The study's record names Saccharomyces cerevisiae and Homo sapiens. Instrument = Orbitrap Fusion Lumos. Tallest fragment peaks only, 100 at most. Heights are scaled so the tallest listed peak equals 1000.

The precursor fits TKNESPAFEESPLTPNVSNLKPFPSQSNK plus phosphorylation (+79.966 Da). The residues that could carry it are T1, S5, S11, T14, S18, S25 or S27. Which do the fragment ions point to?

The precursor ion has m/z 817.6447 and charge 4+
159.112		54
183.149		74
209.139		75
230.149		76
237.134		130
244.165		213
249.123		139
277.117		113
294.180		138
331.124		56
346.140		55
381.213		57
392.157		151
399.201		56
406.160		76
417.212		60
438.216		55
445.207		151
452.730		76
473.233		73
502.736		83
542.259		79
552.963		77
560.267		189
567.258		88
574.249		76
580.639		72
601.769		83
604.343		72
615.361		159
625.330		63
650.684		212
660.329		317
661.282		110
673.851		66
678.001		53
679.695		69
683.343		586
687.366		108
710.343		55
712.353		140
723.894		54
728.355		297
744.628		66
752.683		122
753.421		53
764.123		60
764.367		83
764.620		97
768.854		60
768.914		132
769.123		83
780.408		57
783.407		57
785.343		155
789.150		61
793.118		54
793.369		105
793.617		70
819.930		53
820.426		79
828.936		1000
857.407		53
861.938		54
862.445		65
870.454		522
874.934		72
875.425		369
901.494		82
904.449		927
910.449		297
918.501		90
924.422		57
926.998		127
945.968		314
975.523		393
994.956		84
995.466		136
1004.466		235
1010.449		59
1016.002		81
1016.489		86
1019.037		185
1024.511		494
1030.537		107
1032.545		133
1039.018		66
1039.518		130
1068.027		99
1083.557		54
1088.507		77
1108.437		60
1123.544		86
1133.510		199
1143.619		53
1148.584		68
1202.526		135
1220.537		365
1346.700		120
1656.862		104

The site is T14: TKNESPAFEESPLT[+79.9663]PNVSNLKPFPSQSNK. Localization to T14 is in line with y18+++ at 683.343, y18++ at 1024.511 and b11+ at 1220.537; localization to S11 is not. The fragment evidence, y15++ at 828.936, y12+ at 1346.700 and y15+ at 1656.862, agrees with T14 but not with S18. The observation of y18+++ at 683.343, b8+ at 875.425 and y18++ at 1024.511 is consistent with T14 and inconsistent with S5.

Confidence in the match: 99%
Annotation: 230.15 is b2+, 249.12 is int. FE-CO, 277.12 is int. FE, 331.12 is int. NES, 392.16 is int. PLT[+79.9663], 406.16 is int. FEE, 438.22 is b8++, 445.21 is int. PAFE, 452.73 is y8++, 473.23 is b4+, 502.74 is b9++, 542.26 is b5-H2O+, 552.96 is y15+++, 560.27 is b5+, 567.26 is b10++, 574.25 is int. PAFEE, 601.77 is b11-H2O++, 625.33 is int. PNVSNL, 660.33 is y6+, 661.28 is int. PAFEES, 673.85 is y12++, 683.34 is y18+++, 710.34 is b7-H2O+, 712.35 is y19+++, 728.36 is b7+, 780.41 is y14++, 819.93 is y15-H2O++, 820.43 is y15-NH3++, 828.94 is y15++, 857.41 is b8-H2O+, 870.45 is y16-H3PO4++, 875.43 is b8+, 904.45 is y8+, 927.00 is y17-H3PO4++, 975.52 is y18-H3PO4++, 1004.47 is b9+, 1016.00 is y18-NH3++, 1016.49 is y18-NH3++ iso1, 1019.04 is y19-H3PO4++, 1024.51 is y18++, 1032.55 is y9+, 1068.03 is y19++, 1083.56 is y20-H3PO4++, 1123.54 is y20-H2O++, 1133.51 is b10+, 1202.53 is b11-H2O+, 1220.54 is b11+, 1346.70 is y12+, 1656.86 is y15+